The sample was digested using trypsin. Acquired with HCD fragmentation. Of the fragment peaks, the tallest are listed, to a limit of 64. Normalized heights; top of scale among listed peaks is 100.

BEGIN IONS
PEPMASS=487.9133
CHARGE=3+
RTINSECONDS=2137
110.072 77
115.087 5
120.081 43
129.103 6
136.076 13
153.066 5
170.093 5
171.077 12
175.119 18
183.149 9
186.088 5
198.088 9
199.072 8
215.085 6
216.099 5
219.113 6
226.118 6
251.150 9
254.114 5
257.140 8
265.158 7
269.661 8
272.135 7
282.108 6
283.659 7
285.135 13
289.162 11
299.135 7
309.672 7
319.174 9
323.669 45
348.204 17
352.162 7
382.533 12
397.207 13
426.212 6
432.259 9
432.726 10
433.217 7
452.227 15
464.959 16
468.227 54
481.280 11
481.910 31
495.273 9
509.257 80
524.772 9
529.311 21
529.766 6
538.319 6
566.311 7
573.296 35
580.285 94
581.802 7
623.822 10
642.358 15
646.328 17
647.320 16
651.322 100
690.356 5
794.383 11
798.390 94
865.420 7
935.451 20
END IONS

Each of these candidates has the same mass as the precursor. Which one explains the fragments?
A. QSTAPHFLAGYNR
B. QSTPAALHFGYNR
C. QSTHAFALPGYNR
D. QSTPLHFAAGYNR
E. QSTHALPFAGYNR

It's D: QSTPLHFAAGYNR. Count the b and y ions that match: 7 for A, 7 for B, 6 for C, 12 for D and 7 for E.

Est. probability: 99%
Peak labels: 651.32 is y6 | 798.39 is y7 | 580.29 is y5 | 110.07 is Imm-H | 468.23 is y8²⁺ | 323.67 is b6-H2O²⁺ | 120.08 is Imm-F | 573.30 is y10²⁺ | 481.91 is precursor-H2O³⁺ | 935.45 is y8 | 175.12 is y1 | 646.33 is b6-H2O | 348.20 is PLH internal | 647.32 is b6-NH3 | 452.23 is y3 | 397.21 is b7-H2O²⁺ | 136.08 is Imm-Y | 285.14 is HF internal | 382.53 is y10³⁺ | 289.16 is y2 | 794.38 is b7-NH3 | 623.82 is y11²⁺ | 432.73 is b8-H2O²⁺ | 251.15 is LH internal | 495.27 is PLHF internal | 524.77 is y9²⁺ | 198.09 is b2-H2O | 199.07 is b2-NH3 | 257.14 is HF-CO internal | 865.42 is b8-NH3 | 299.14 is b3-H2O | 272.14 is y2-NH3 | 433.22 is b8-NH3²⁺ | 566.31 is PLHFA internal | 219.11 is FA internal | 216.10 is b2